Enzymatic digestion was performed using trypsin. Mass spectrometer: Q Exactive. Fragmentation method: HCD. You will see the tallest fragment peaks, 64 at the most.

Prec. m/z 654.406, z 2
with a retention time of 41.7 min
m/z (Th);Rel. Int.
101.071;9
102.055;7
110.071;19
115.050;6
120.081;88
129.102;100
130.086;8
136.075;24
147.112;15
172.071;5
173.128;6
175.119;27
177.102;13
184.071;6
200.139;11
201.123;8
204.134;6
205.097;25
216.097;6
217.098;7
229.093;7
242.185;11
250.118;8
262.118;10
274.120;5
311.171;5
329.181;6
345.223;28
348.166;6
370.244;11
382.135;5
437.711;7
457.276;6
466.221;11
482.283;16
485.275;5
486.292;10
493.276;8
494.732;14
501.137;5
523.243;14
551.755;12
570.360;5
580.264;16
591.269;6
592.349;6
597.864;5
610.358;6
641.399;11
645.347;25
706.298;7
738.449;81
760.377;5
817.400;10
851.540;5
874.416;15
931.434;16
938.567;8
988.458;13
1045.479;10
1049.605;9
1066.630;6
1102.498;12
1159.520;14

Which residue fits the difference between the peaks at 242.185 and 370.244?
Gap 128.059: glutamine (Q), residue mass 128.059.

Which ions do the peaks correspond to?
101.071: imm. Q, 129.102: y1-H2O, 130.086: y1-NH3, 147.112: y1, 242.185: b2, 311.171: QSL-H2O internal, 329.181: QSL internal, 370.244: b3, 457.276: b4, 493.276: PPGLQ internal, 570.360: b5, 592.349: PPGLQV internal, 597.864: y11 2+, 641.399: y6, 738.449: y7, 851.540: y8, 938.567: y9, 1049.605: y10-NH3, 1066.630: y10

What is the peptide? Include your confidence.
IKQSLPPGLQVK
Est. probability: 99%
Runners-up: nothing close

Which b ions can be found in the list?
b2, b3, b4 and b5.

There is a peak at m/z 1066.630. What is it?
The peak at m/z 1066.630 belongs to y10, i.e. the last 10 residues (QSLPPGLQVK), charge 1+.

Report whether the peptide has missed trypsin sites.
Uncut after K2; total 1.

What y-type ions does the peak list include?
y1, y6, y7, y8, y9, y10 and y11.